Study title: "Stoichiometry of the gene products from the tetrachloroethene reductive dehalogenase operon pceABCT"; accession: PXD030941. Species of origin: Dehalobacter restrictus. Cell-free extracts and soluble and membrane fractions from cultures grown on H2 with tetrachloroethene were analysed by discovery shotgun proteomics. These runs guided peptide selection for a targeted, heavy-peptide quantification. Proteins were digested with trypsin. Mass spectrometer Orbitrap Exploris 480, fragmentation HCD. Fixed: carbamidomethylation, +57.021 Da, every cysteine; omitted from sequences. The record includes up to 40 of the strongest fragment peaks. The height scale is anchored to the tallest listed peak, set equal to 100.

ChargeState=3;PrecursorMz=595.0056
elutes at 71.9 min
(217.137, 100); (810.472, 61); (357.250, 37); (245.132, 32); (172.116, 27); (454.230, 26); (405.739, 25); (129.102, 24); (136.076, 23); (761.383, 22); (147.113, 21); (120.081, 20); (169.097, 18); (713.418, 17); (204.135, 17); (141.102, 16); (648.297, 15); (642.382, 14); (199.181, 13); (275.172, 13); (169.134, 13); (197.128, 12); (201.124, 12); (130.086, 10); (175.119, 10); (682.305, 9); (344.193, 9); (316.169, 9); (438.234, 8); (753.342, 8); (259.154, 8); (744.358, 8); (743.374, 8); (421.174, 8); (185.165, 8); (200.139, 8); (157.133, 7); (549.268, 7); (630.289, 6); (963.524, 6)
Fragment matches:
y(1)-H2O+: 129.102
y(1)-NH3+: 130.086
imm. Y: 136.076
y(1)+: 147.113
a(2)+: 200.139
y(3)+: 357.250
y(8)++: 405.739
internal YEQ: 421.174
internal PAGLD: 454.230
b(5)-H2O+: 630.289
y(6)+: 642.382
b(5)+: 648.297
y(7)+: 713.418
b(6)-H2O+: 743.374
b(6)-NH3+: 744.358
b(6)+: 761.383
y(8)+: 810.472
Top hit: QVYEQLLVPAGLDPLK (90%)
PTMs: none | Precursor mass error: +1.3 ppm | Intensity explained: 46% | Bond coverage: 7 of 15 | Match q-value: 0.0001 | Residues the ladder does not order: Q1-Q5, L7-V8, G11-D13, P14-L15